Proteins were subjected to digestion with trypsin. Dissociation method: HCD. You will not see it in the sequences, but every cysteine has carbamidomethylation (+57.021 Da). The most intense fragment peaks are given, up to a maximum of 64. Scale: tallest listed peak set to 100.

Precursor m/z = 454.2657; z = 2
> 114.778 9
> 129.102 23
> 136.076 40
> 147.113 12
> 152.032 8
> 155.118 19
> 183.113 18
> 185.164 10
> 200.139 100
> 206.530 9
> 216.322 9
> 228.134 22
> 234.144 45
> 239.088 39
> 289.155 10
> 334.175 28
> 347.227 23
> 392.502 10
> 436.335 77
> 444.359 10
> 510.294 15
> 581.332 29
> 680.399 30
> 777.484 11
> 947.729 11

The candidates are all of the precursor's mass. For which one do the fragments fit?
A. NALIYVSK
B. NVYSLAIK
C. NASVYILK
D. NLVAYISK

Option D. Totals of matched b and y ions: 2 for A, 1 for B, 1 for C and 7 for D.

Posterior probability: 99%
Fragment annotation: 129.102 y1-H2O, 136.076 Imm-Y, 147.113 y1, 200.139 a2, 228.134 b2, 234.144 y2, 334.175 VAY internal, 347.227 y3, 510.294 y4, 581.332 y5, 680.399 y6